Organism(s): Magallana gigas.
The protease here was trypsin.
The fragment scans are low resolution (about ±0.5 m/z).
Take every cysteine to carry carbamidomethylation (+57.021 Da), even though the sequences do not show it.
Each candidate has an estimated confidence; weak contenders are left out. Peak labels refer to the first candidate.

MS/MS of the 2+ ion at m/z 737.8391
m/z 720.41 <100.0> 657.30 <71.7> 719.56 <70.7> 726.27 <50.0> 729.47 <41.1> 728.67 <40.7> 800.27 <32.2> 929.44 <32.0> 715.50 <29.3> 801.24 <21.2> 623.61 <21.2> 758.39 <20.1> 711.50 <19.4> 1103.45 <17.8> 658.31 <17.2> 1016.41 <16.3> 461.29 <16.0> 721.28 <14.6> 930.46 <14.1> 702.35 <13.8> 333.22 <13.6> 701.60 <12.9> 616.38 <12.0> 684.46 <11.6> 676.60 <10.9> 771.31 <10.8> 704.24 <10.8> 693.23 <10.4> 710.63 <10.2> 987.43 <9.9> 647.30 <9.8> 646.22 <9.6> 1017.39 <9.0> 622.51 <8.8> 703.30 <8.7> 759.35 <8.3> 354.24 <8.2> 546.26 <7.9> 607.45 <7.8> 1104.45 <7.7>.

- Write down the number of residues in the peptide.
  Residue count: 14.

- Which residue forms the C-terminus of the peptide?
  Lysine [K].

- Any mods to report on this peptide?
  No, nothing to report.

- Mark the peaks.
  y_3 at 333.22, y_4 at 461.29, y_6 at 657.30, y_7 at 758.39, y_9 at 929.44, y_10 at 1016.41, y_11 at 1103.45, y_12^2+ at 616.38, b_5 at 546.26, y_12-H2O^2+ at 607.45, b_3-H2O at 354.24, b_8-H2O at 800.27, prec-H2O^2+ at 728.67, y_6 13C at 658.31, y_7 13C at 759.35, y_9 13C at 930.46, y_10 13C at 1017.39, y_11 13C at 1104.45

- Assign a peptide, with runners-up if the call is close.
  {"ENQSSGNTPVQGEK": 0.99}

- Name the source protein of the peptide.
  Axonemal 84 kDa protein (CGI_10004973, K1QH36), residues 466 to 479 (other genes whose proteins hold it: 3).

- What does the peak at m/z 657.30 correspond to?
  Ion: y_6. m/z: 657.30. Corresponds to the last 6 residues (PVQGEK), charge 1+.

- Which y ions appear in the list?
  y3, y4, y6, y7, y9, y10, y11 and y12.